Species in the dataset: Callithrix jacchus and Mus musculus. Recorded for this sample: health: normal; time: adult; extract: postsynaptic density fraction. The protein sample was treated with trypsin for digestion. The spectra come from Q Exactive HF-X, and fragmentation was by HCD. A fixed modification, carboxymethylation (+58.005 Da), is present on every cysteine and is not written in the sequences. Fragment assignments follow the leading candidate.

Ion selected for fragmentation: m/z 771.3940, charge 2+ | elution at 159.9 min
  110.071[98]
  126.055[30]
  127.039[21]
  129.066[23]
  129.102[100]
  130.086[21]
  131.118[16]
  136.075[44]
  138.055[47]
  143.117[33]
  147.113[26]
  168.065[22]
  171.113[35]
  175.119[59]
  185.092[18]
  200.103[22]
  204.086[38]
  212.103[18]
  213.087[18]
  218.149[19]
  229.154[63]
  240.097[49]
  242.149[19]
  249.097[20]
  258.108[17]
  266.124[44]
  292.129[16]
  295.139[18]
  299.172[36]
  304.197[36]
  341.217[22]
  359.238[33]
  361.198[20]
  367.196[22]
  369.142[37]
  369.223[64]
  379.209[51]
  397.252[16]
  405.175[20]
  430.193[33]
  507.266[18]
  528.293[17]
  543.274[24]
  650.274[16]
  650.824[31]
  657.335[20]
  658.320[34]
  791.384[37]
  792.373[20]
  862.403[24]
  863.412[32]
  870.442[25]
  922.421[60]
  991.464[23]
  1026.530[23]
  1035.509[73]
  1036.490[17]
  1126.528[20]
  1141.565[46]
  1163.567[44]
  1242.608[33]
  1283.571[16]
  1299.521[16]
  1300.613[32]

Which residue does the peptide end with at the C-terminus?
R = arginine.

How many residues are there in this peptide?
The peptide is 13 residues long.

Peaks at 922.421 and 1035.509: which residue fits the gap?
The separation is 113.088, consistent with leucine or isoleucine (L/I) at residue mass 113.084.

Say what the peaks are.
175.119 [y1 +R]; 359.238 [y3 +AL]; 791.384 [y7]; 922.421 [y8 +M]; 1035.509 [y9 +L]; 1163.567 [y10 +Q]; 1300.613 [y11 +H]; 650.824 [y11++]; 242.149 [b2 +LQ]; 379.209 [b3 +H]; 507.266 [b4 +Q]; 361.198 [b3-H2O]; 367.196 [b6-H2O++]; 110.071 [imm H]

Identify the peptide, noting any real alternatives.
LQHQLMSTEDALR
Estimated confidence: 99%
Also possible: none

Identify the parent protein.
CAP-Gly domain containing linker protein 2 (CLIP2, U3F6R2, Callithrix jacchus), residues 986 to 998.

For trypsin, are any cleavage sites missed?
Zero.

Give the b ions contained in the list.
b2, b3 and b4.